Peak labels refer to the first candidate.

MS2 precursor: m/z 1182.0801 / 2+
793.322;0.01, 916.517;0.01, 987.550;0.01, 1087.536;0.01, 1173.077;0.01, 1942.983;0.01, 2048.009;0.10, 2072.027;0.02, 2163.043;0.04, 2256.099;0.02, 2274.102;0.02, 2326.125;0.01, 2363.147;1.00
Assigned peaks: 793.32 (y8+), 2048.01 (y19+), 2163.04 (y20+ +D), 916.52 (b8+), 987.55 (b9+ +A), 1942.98 (b18+), 2072.03 (b19+ +E), 2274.10 (b21+ +TT), 2256.10 (b21-H2O+), 1173.08 (p-H2O++), 2363.15 (p+)
Ranking:
#1 TVDPKLYVADQQLVDAADETTA, probability 90%
Formula: C102H163N25O39
Precursor mass error: -3.5 ppm
Share of listed intensity explained: 98%
Bond coverage: 8 of 21
Protein match: ATP-dependent RNA helicase cgh-1 (cgh-1, Q95YF3)
Protein positions: 409-430
Observed mass: 2362.146 Da
Order not fixed by the main ion series: T1-V2, P4-V8, D10-V14, D15-D18

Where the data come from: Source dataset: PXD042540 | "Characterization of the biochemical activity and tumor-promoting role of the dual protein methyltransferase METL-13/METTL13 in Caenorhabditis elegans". Sample organism: Caenorhabditis elegans. Mixed-stage worm extracts; EEF-1A enriched on strong cation exchange spin columns, gel band (~50 kDa) excised, in-gel chymotrypsin or Glu-C digestion, C18 desalting; nanoLC-MS/MS on Q Exactive or timsTOF Pro. Proteins were digested with Glu-C.